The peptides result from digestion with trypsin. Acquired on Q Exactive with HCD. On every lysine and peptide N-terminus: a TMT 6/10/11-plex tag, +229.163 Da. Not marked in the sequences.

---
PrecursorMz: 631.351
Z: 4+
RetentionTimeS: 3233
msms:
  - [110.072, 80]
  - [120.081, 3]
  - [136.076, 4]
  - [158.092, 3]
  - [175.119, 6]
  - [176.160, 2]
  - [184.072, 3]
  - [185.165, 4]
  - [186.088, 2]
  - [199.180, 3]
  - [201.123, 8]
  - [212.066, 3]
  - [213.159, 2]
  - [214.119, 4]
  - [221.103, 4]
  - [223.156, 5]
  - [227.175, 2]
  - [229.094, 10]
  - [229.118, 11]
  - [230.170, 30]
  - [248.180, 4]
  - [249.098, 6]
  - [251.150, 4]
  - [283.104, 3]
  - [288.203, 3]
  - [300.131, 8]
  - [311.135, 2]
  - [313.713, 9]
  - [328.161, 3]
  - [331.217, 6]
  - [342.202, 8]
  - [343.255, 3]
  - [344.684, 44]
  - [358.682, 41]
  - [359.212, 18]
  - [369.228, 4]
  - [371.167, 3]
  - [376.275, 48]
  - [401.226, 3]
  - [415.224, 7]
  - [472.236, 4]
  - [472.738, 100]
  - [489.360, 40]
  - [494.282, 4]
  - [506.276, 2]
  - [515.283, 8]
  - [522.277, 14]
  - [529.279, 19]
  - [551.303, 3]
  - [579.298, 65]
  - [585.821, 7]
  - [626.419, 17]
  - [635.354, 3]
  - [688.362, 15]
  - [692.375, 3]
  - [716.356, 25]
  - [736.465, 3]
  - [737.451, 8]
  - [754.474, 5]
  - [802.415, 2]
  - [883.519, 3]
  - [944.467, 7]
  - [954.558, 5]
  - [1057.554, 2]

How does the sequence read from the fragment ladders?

Precursor (4+) at m/z 631.351: neutral mass 2521.375 Da.

y series from the C-terminal end, starting value H2O + H+ (19.018):
y1 376.275: +357.257 = K(+229.16)
y2 489.360: +113.085 = L/I
y3 626.419: +137.059 = H
y4 754.474: +128.055 = Q
y5 883.519: +129.045 = E
y6 954.558: +71.039 = A
How far from the last y ion to MH+? 1567.82 = a gap of unknown composition

b ions in order from the N-terminus, measured from a proton (1.007):
b1 359.212: +358.205 = E with the terminal +229.16
b2 522.277: +163.065 = Y
b3 579.298: +57.021 = G
b4 716.356: +137.058 = H
b6 944.467: +228.111 = perhaps D + L/I, or E + V, or M + P (order unknown)
b7 1057.554: +113.087 = L/I

The complement of y 954.558 lies 511.28 from b 1057.554: a gap of unknown composition

These steps get as far as EYGH[gap 228.111]L[gap 511.28]AEQHLK, leaving the gaps open. L stands for leucine or isoleucine, which have the same mass.

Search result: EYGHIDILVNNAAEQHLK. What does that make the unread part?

ID accounts for the 228.111 gap (calc. 228.111).
LVNNA accounts for the 511.28 gap (calc. 511.275).
Calculated mass 2521.369 Da; observed 2521.375 Da.

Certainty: 0.99
Labelled peaks:
- y1, 376.275
- y2, 489.360
- y3, 626.419
- y3^2, 313.713
- y4, 754.474
- y5, 883.519
- y6, 954.558
- b1, 359.212
- b2, 522.277
- b3, 579.298
- b4, 716.356
- b4^2, 358.682
- b5^2, 415.224
- b6, 944.467
- b6^2, 472.738
- b7, 1057.554
- b7^2, 529.279
- b8^2, 585.821
- b9^2, 635.354
- b10^2, 692.375
- y4-H2O, 736.465
- y4-NH3, 737.451
- y4-NH3^2, 369.228
- a1, 331.217
- a2, 494.282
- a3, 551.303
- a4, 688.362
- int. NA-CO, 158.092
- int. LV-CO, 185.165
- int. NA, 186.088
- int. IL-CO, 199.180
- int. ID-CO, 201.123
- int. LV, 213.159
- int. VN, 214.119
- int. HI-CO, 223.156
- int. IL, 227.175
- int. NN, 229.094
- int. ID, 229.118
- int. HI, 251.150
- int. NNA, 300.131
- int. VNN, 328.161
- int. IDI, 342.202
- int. NNAA, 371.167
- immonium H, 110.072
- immonium Y, 136.076
- whole tag, 230.170